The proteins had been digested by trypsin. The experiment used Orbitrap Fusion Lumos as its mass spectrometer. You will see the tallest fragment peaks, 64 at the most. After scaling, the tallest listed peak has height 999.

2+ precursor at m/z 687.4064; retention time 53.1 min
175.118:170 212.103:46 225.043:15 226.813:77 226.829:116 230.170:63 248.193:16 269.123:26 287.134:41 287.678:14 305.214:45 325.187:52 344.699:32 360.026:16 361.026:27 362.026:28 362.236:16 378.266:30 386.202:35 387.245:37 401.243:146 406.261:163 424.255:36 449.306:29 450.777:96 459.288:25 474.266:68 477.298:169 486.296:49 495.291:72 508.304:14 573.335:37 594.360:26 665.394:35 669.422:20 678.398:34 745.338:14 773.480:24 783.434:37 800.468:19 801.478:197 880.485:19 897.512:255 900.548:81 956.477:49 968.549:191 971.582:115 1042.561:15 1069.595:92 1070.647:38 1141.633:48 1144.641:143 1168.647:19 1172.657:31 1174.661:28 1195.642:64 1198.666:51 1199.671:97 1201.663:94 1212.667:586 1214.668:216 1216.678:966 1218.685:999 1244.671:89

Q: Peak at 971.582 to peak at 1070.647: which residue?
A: For a gap of 99.065, the match is valine (V), with residue mass 99.068.

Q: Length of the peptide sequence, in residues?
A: 10 residues long.

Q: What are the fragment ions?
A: y1 +R 175.118, y4 +AVE 474.266, y5 +V 573.335, y7 +NI 800.468, y8 +P 897.512, y9 +A 968.549, b1 +[TMTpro]-T 406.261, b2 +A 477.298, b5 +PNI 801.478, b6 +V 900.548, b7 +A 971.582, b8 +V 1070.647, y2-17 287.134, y3-17 386.202, y7-17 783.434, y8-17 880.485, b2-18 459.288, a1 378.266, a2 449.306, a5 773.480, prec-18^2 678.398, int PNI 325.187, int PNIV 424.255, int PNIVA 495.291, int PNIVAV 594.360, tag ion 305.214

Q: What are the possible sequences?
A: [TMTpro]-TAPNIVAVER (99%)

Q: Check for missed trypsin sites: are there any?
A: Zero.

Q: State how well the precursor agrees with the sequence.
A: Error in ppm: -1.2 (calculated m/z 687.4072).

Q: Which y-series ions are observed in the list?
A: y1, y4, y5, y7, y8 and y9.

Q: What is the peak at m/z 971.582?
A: That's b7 at m/z 971.582, in other words the first 7 residues (TAPNIVA), charge 1+.